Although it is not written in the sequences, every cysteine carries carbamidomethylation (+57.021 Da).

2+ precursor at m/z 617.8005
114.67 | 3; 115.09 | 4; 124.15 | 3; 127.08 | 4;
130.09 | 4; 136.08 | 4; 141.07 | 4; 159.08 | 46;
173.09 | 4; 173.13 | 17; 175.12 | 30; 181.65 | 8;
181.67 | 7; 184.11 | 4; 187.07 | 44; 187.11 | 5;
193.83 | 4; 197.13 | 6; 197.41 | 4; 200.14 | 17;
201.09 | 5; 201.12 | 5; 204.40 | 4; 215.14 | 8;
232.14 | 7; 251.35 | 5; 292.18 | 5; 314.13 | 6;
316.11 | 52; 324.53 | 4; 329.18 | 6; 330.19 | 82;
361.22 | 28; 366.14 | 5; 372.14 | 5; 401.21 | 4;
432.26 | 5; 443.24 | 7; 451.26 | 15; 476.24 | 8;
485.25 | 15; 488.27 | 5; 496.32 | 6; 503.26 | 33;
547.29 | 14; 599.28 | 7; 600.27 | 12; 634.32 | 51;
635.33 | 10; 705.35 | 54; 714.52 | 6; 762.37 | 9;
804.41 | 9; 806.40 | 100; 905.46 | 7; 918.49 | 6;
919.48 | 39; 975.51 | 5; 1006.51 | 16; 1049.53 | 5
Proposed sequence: DAELTASADSVR
Match probability: 99%
Chemical formula: C49H83N15O22; Precursor error: +2.2 ppm; Explained intensity: 55%; Bonds covered: 9 of 11; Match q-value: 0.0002; Taxon: Mycobacterium tuberculosis; Precursor neutral mass: 1233.586 Da; Order not fixed by the main ion series: D1-A2, S10-V11
Peak assignments: 175.12 (y1); 361.22 (y3); 476.24 (y4); 547.29 (y5); 634.32 (y6); 705.35 (y7); 806.40 (y8); 919.48 (y9); 187.07 (b2); 316.11 (b3); 159.08 (a2); 173.09 (internal TA); 187.11 (internal SV); 197.13 (internal LT-H2O); 201.09 (internal AE); 215.14 (internal LT)

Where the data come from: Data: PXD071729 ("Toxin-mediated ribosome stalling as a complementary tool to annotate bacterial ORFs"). The biological source of the sample is Mycobacterium tuberculosis H37Rv. Protein digestion was performed with trypsin. MS/MS acquired on Orbitrap Eclipse.